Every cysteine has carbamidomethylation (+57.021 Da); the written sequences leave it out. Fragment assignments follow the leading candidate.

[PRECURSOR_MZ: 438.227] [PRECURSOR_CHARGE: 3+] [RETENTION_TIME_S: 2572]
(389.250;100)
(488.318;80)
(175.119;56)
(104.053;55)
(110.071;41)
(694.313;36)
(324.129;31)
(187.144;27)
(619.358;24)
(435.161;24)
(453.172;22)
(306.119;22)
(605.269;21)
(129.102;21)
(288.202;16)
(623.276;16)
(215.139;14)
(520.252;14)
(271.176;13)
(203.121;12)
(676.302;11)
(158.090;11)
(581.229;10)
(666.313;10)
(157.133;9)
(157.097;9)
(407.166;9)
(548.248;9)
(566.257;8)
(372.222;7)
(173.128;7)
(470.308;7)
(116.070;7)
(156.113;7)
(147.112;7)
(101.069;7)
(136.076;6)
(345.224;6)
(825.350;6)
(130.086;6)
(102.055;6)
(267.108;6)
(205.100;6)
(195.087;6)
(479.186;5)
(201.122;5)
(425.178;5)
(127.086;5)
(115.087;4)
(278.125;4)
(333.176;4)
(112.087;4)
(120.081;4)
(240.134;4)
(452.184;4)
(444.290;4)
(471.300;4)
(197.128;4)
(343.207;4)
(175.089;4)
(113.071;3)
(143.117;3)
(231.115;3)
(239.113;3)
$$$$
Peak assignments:
- y(1) +R, 175.119
- y(2) +L, 288.202
- y(3) +T, 389.250
- y(4) +V, 488.318
- y(5) +M, 619.358
- b(3) +EGH, 324.129
- b(4) +E, 453.172
- b(5) +I, 566.257
- b(6) +G, 623.276
- b(7) +A, 694.313
- b(8) +M, 825.350
- y(1)-NH3, 158.090
- y(2)-NH3, 271.176
- y(3)-NH3, 372.222
- y(4)-H2O, 470.308
- b(3)-H2O, 306.119
- b(4)-H2O, 435.161
- b(5)-H2O, 548.248
- b(6)-H2O, 605.269
- b(7)-H2O, 676.302
- a(1), 102.055
- a(4), 425.178
- internal VT-CO, 173.128
- internal TL-CO, 187.144
- internal GH, 195.087
- internal TL-H2O, 197.128
- internal VT, 201.122
- internal MV-CO, 203.121
- internal TL, 215.139
- internal MV, 231.115
- internal HE-CO, 239.113
- internal HE, 267.108
- immonium M, 104.053
- immonium H, 110.071
- immonium R-NH3, 112.087
Hits:
  EGHEIGAMVTLR - confident, 99%
Modifications: none
Molecular formula: C55H93N17O18S
Matched intensity: 79%
Cleavages seen: 9 of 11
Source protein: Large ribosomal subunit protein uL5 (rplE, A0AA87TFT1)
Neutral mass: 1311.659 Da
Stretches of unproven order: E1-H3

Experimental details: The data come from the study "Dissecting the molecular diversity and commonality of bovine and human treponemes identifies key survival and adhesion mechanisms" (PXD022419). enzyme=trypsin. Data were collected on Q Exactive.